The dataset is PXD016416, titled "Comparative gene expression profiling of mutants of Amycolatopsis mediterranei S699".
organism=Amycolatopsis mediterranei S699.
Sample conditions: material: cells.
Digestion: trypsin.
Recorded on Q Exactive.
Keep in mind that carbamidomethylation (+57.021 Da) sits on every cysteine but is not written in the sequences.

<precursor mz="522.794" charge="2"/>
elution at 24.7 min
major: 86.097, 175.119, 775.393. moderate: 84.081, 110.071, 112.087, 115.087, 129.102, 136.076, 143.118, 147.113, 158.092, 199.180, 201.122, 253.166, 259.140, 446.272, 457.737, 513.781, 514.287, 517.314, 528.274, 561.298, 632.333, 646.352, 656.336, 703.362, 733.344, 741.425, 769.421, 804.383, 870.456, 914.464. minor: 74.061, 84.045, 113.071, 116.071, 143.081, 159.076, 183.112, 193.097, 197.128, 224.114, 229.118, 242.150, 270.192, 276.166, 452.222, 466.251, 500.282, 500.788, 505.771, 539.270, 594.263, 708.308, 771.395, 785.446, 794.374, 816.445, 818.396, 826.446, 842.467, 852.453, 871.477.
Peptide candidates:
1. LREEAGITR	firm, 99%
PTMs: none
Matched intensity: 58%
Cleavages seen: 8 of 8
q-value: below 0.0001
From protein: DUF5753 domain-containing protein (RAM_46355, A0A9R0P7U2)
Residues: 29-37
Taxon: Amycolatopsis mediterranei
Order taken from the database: none
Fragment ions:
m/z 86.097: imm(L/I)
m/z 175.119: y1
m/z 775.393: y7
m/z 253.166: b2-NH3
m/z 259.140: y2-NH3
m/z 769.421: b7
m/z 741.425: a7
m/z 517.314: y5
m/z 656.336: b6
m/z 646.352: y6
m/z 158.092: y1-NH3
m/z 446.272: y4
m/z 457.737: y8-NH3^2+
m/z 914.464: y8-NH3
m/z 528.274: b4
m/z 112.087: imm(R-NH3)
m/z 74.061: imm(T)
m/z 270.192: b2
m/z 242.150: internal-AGI
m/z 276.166: y2
m/z 500.282: y5-NH3
m/z 466.251: y8^2+
m/z 84.045: imm(E-H2O)
m/z 852.453: b8-H2O